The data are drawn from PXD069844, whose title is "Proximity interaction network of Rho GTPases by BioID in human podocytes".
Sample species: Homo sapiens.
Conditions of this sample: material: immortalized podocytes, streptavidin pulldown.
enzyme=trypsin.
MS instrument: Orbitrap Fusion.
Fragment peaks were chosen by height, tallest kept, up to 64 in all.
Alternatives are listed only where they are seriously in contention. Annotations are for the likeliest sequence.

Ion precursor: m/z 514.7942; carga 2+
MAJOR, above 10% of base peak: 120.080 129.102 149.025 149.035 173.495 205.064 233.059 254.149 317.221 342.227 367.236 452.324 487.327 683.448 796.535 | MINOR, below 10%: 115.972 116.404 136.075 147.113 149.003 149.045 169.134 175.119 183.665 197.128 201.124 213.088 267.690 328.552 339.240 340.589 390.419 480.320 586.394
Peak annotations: 147.113 y(1) | 317.221 y(3) | 487.327 y(5) | 586.394 y(6) | 683.448 y(7) | 342.227 y(7)++ | 796.535 y(8) | 233.059 b(2) | 129.102 y(1)-H2O | 205.064 a(2) | 169.134 int PV-CO | 197.128 int PV | 254.149 int PVG | 367.236 int IPVG | 480.320 int PVGLL
Candidates, best first:
#1 AC[+58.0055]IPVGLLGK	0.99
Modified residues: carboxymethylation on C2
Molecular formula: C46H81N11O13S
Intensity explained: 72%
From protein: Probable ATP-dependent RNA helicase DDX27 (DDX27, Q96GQ7)
Position in protein: 216-225
Organism: Homo sapiens
Measured neutral mass: 1027.574 Da
Order taken from the database: A1-C2, G6-L7, L8-G9